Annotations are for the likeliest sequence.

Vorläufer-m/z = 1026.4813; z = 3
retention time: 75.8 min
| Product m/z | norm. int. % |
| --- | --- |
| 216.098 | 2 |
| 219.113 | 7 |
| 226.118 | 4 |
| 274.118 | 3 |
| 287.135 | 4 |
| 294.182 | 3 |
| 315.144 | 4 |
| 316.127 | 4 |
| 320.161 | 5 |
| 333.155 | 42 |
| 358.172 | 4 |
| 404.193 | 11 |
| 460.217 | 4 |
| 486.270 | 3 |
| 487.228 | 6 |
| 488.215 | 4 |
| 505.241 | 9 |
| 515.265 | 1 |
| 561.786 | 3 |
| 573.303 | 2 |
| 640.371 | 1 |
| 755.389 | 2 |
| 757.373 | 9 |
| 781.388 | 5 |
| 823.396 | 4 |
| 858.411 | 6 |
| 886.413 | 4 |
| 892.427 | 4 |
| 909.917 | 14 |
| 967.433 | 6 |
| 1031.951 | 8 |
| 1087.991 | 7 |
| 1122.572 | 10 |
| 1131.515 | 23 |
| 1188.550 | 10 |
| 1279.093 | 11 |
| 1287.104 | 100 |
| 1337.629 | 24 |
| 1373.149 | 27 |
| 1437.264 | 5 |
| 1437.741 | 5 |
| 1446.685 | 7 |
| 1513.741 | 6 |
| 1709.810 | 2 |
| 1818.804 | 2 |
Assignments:
* 781.388 = y7
* 1122.572 = y10 +RGQ
* 561.786 = y10(2+)
* 1513.741 = y13 +YLD
* 757.373 = y13(2+)
* 1818.804 = y16 +SCD
* 909.917 = y16(2+)
* 967.433 = y17(2+) +D
* 1087.991 = y19(2+) +LQ
* 1131.515 = y20(2+) +S
* 1287.104 = y23(2+) +PTI
* 1337.629 = y24(2+) +T
* 1373.149 = y25(2+) +A
* 1446.685 = y26(2+) +F
* 333.155 = b3 +NAF
* 404.193 = b4 +A
* 505.241 = b5 +T
* 892.427 = y8-17
* 315.144 = b3-18
* 316.127 = b3-17
* 487.228 = b5-18
* 488.215 = b5-17
* 1188.550 = b22-18(2+)
* 219.113 = internal AF
* 226.118 = internal QP
* 320.161 = internal FAT
* 640.371 = internal PTISLQ
Peptide: NAFATPTISLQDSCDYLDRGQPTSSFSR
Probability correct: 90%
Chemical formula: C131H201N37O47S; Mass error: +0.8 ppm; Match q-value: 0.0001; Taxon: Mus musculus; Precursor neutral mass: 3076.422 Da; Order not fixed by the main ion series: N1-A2, P6-I8, L10-Q11, S13-D15, Y16-D18, R19-Q21, P22-R28

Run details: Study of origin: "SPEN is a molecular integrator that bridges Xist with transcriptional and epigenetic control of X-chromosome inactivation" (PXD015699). This one is from Mus musculus. Sample details: material: nuclear extract; extract: GFP-trap immunoprecipitate. Cleavage enzyme: trypsin. Which instrument and fragmentation? Q Exactive HF-X and HCD.